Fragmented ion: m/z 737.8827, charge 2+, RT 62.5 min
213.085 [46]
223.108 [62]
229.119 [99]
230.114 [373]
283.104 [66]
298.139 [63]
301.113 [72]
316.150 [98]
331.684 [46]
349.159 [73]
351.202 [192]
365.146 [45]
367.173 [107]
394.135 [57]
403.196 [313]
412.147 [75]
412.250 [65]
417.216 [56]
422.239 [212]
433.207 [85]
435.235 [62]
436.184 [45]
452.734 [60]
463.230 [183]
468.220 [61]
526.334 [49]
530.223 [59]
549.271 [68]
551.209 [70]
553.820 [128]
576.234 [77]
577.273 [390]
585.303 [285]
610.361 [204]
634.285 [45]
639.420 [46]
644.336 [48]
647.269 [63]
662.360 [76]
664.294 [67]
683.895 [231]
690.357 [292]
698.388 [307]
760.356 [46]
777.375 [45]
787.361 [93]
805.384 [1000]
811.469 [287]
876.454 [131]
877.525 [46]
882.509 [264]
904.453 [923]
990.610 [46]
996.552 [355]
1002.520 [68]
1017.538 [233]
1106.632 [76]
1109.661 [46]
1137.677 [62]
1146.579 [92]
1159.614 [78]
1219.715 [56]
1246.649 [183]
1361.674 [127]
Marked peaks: 351.202 -> y3 +FGK, 422.239 -> y4 +A, 585.303 -> y5 +Y, 698.388 -> y6 +L, 811.469 -> y7 +L, 882.509 -> y8 +A, 996.552 -> y9 +N, 1159.614 -> y10 +Y, 1246.649 -> y11 +S, 1361.674 -> y12 +D, 229.119 -> b2 +ID, 316.150 -> b3 +S, 664.294 -> b6 +YNA, 777.375 -> b7 +L, 298.139 -> b3-H2O, 576.234 -> b5-NH3, 647.269 -> b6-NH3, 760.356 -> b7-NH3, 365.146 -> SYN internal, 436.184 -> SYNA internal
Best hit: IDSYNALLYAFGK
ID confidence: very strong
Modified residues: none | Chemical formula: C70H103N15O20 | Precursor error: +0.3 ppm | Share of listed intensity explained: 31% | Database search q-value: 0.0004 | Order not shown by the fragments: F11-K13

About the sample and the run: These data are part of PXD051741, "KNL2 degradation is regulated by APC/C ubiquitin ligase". The sample was obtained from Arabidopsis thaliana. Sample details: extract: IgG bead affinity purification, in-gel tryptic digest. The protein sample was treated with trypsin for digestion. The peptides were measured on maXis.